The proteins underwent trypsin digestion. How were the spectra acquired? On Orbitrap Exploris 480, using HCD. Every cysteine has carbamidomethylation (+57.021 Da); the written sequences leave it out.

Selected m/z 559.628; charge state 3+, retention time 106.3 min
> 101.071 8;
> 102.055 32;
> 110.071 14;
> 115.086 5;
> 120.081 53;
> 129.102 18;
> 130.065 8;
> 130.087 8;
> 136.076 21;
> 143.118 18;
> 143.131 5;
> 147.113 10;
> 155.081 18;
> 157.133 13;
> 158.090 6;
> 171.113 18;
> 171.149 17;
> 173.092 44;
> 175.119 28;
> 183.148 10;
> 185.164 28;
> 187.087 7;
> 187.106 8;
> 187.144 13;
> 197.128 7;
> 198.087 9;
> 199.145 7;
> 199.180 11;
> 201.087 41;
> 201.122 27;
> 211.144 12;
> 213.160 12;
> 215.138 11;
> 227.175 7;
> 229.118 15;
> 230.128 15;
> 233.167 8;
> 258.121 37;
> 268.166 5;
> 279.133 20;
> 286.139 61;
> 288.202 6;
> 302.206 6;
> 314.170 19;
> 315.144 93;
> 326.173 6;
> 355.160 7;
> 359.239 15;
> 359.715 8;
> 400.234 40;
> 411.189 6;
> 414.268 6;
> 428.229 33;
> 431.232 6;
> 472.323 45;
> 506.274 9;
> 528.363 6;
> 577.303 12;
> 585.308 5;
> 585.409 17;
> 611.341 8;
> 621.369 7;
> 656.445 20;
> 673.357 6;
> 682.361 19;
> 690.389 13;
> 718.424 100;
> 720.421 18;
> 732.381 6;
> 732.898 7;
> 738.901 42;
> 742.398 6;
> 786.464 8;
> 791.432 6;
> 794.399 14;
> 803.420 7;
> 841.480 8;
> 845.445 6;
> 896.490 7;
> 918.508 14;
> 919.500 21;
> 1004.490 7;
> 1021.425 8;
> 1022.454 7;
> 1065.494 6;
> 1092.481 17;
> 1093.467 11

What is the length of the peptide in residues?
Number of residues: 14.

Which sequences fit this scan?
AELDRFCEAILAIR (prob. 99%)

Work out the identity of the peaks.
imm. F at 120.081, y4+ at 472.323, a2+ at 173.092, y12++ at 738.901, b2+ at 201.087, imm. E at 102.055, y1+ at 175.119, y6+ at 656.445, y11++ at 682.361, b3+ at 314.170, y5+ at 585.409, b9+ at 1092.481, y3+ at 359.239, y13++ at 803.420, y11-H2O++ at 673.357, y1-NH3+ at 158.090, y2+ at 288.202, b4-H2O+ at 411.189

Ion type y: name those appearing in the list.
y1, y2, y3, y4, y5, y6, y11, y12 and y13.

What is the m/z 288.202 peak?
The m/z 288.202 peak is y2+, meaning the last 2 residues (IR), charge 1+.